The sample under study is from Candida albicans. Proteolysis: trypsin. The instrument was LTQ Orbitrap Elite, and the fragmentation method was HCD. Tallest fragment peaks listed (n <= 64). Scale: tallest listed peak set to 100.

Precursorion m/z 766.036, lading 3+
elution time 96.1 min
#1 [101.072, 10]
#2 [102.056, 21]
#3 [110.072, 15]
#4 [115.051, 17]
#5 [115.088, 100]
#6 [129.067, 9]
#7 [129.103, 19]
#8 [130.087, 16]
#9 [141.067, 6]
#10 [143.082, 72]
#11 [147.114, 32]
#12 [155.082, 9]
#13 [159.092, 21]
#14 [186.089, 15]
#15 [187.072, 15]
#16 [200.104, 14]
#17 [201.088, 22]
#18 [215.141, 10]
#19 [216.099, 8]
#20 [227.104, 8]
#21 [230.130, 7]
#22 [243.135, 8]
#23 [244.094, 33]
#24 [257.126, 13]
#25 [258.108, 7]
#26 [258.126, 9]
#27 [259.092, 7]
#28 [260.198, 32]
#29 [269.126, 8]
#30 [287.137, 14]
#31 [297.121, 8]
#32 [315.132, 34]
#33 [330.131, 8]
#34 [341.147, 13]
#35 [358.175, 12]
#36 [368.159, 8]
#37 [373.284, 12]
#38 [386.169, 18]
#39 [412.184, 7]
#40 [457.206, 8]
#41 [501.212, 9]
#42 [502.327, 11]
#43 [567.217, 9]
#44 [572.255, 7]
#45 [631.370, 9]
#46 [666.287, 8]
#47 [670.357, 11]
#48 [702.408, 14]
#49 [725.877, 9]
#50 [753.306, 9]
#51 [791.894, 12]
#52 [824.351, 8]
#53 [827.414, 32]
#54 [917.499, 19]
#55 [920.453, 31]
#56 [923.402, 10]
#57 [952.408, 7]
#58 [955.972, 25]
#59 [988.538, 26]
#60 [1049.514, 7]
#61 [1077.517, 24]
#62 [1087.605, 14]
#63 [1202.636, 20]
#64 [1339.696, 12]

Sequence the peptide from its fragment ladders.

At charge 3+, a precursor m/z of 766.036 gives a neutral mass of 2295.086 Da.

y series | from C-terminus | start H2O + H+ (19.018):
y1 147.114: +128.096 = K
y2 260.198: +113.084 = L/I
y3 373.284: +113.086 = L/I
y4 502.327: +129.043 = E
y5 631.370: +129.043 = E
y6 702.408: +71.038 = A
y8 917.499: +215.091 = tentatively N + T, or Q + S, order unknown
y9 988.538: +71.039 = A
y10 1087.605: +99.067 = V
y11 1202.636: +115.031 = D
y12 1339.696: +137.060 = H
Gap from the last y ion to MH+: 956.40 = unidentified residues

b fragments, read from the N-terminus, starting with one proton (1.007):
b2 143.082: +142.075 = a gap consistent with A + A
b3 200.104: +57.022 = G
b4 257.126: +57.022 = G
b5 386.169: +129.043 = E
b6 457.206: +71.037 = A

b 457.206 plus y 1339.696 differs from the neutral mass plus two protons by 500.20 = unidentified residues

Sequence with mass gaps: <gap 142.075>GGEA<gap 500.20>HDVA<gap 215.091>AEELLK. L = Leu or Ile.

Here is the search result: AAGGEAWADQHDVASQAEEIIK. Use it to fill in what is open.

- AA: calculated 142.074, observed 142.075
- WADQ: calculated 500.202, observed 500.20
- SQ: calculated 215.091, observed 215.091
Calculated mass 2295.077 Da; observed 2295.086 Da.

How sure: near certain
Fragment ions:
101.072  imm. Q
102.056  imm. E
110.072  imm. H
115.051  int(GG)
115.088  a2
129.067  int(AG)
129.103  y1-H2O
130.087  y1-NH3
143.082  b2
147.114  y1
159.092  imm. W
186.089  int(AGG)
187.072  int(GE)
200.104  b3
201.088  int(EA)
215.141  int(EI-CO)
216.099  int(SQ)
230.130  int(AW-CO)
243.135  int(EI)
244.094  int(DQ)
257.126  b4
258.108  int(GEA)
258.126  int(AW)
259.092  int(EE)
260.198  y2
269.126  int(ASQ-H2O)
287.137  int(ASQ)
315.132  int(ADQ)
330.131  int(AEE)
358.175  a5
368.159  b5-H2O
373.284  y3
386.169  b5
457.206  b6
501.212  int(WADQ)
502.327  y4
631.370  y5
670.357  y12 2+
702.408  y6
791.894  y14 2+
827.414  y15 2+
917.499  y8
920.453  y16 2+
955.972  y17 2+
988.538  y9
1077.517  y20 2+
1087.605  y10
1202.636  y11
1339.696  y12